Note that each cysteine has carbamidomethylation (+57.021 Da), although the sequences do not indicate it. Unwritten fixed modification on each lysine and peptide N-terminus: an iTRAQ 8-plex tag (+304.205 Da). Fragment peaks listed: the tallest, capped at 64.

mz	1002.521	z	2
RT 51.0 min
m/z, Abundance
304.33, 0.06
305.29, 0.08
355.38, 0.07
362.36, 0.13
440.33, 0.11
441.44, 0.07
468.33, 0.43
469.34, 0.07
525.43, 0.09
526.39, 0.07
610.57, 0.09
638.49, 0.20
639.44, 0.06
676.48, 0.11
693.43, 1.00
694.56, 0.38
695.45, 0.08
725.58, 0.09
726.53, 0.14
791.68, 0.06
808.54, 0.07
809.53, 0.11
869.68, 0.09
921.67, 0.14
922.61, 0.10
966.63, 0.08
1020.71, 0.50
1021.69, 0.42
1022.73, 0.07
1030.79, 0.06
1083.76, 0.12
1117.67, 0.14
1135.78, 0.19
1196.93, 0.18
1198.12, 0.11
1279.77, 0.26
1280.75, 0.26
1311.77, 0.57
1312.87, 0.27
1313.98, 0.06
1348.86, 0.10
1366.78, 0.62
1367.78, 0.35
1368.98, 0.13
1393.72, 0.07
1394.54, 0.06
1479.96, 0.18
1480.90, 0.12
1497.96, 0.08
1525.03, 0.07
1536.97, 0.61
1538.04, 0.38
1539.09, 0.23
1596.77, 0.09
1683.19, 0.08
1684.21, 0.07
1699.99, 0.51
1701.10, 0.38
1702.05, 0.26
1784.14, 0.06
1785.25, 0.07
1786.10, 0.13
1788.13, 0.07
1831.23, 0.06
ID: YGLSGSDVLDNVAYAR (near certain)
Elemental formula: C81[13C]7H138N23[15N]O29
Intensity explained: 68%
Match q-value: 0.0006
Order not fixed by the main ion series: G5-S6, N11-V12, A13-R16
Peak annotations:
- y6, 693.43
- y7, 808.54
- y8, 921.67
- y9, 1020.71
- y10, 1135.78
- y12, 1279.77
- y13, 1366.78
- y14, 1479.96
- y15, 1536.97
- b1, 468.33
- b2, 525.43
- b3, 638.49
- b4, 725.58
- b6, 869.68
- b8, 1083.76
- b9, 1196.93
- b10, 1311.77
- b12, 1525.03
- y6-17, 676.48
- y7-17, 791.68
- y10-18, 1117.67
- y13-18, 1348.86
- b7-18, 966.63
- a1, 440.33
- a3, 610.57
- b1 13C, 469.34
- b3 13C, 639.44
- y6 13C, 694.56
- y8 13C, 922.61
- b9 13C, 1198.12
- y12 13C, 1280.75
- b10 13C, 1312.87
- y13 13C, 1367.78
- y14 13C, 1480.90
- y15 13C, 1538.04

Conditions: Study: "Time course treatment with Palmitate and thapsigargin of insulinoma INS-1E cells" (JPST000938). The sample was prepared from Rattus rattus. The sample: material: INS-1E insulinoma cells; strain: INS-1E. Digestion enzyme: trypsin. The mass spectrometer used was LTQ Orbitrap Velos, with CID as the fragmentation method. MS2 resolution: low (0.5 m/z tolerance).